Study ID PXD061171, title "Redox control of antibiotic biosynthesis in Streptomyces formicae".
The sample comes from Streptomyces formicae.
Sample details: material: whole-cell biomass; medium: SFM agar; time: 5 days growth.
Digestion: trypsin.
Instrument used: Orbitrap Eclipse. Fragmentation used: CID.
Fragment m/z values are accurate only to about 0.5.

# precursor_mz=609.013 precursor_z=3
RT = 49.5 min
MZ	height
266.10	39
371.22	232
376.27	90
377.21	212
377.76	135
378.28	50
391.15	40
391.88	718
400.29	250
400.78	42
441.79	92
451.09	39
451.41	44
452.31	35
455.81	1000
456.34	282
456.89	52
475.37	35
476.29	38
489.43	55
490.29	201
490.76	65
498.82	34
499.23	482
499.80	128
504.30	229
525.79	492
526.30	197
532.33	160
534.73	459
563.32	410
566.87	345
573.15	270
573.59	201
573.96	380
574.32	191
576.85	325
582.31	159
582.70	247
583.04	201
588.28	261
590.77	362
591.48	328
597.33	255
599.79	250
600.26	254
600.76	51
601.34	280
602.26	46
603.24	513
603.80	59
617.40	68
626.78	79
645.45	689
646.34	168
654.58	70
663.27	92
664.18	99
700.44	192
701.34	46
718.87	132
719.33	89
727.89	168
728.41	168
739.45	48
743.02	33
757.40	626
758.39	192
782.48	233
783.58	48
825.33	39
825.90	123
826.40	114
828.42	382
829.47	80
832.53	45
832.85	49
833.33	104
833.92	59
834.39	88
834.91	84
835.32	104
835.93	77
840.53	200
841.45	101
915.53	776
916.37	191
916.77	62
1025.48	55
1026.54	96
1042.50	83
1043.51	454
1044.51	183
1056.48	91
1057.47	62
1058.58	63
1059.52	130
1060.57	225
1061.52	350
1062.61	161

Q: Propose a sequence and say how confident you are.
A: (+304.21)-AVGLHQSAGVTEPVR
Estimated confidence: almost certain
Runners-up: none in contention

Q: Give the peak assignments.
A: [(455.81, "b6++"), (915.53, "y9"), (391.88, "b5++"), (645.45, "b4"), (757.40, "y7"), (603.24, "prec-H2O+++"), (525.79, "b8-H2O++"), (499.23, "b7++"), (534.73, "b8++"), (1043.51, "y10"), (563.32, "b9++"), (828.42, "y8"), (590.77, "y11++"), (601.34, "y5"), (782.48, "b5"), (371.22, "y3"), (504.30, "a3"), (490.29, "b7-H2O++"), (700.44, "y6"), (758.39, "y7 13C"), (916.37, "y9 13C"), (1044.51, "y10 13C"), (646.34, "b4 13C"), (727.89, "b12++"), (532.33, "b3"), (718.87, "b12-H2O++"), (825.90, "b14++"), (1026.54, "y10-NH3"), (376.27, "b1"), (829.47, "y8 13C"), (617.40, "a4"), (1025.48, "y10-H2O"), (739.45, "y7-H2O"), (783.58, "b5 13C"), (701.34, "y6 13C"), (602.26, "y5 13C"), (475.37, "b2")]

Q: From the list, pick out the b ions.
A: b1, b2, b3, b4, b5, b6, b7, b8, b9, b12 and b14.

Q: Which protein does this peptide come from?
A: Serine-protein kinase RsbW (KY5_4361, A0A291QCE6), residues 50 to 64.

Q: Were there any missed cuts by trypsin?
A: No site was missed.

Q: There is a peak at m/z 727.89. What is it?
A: m/z 727.89 is b12++: the first 12 residues (AVGLHQSAGVTE), charge 2+.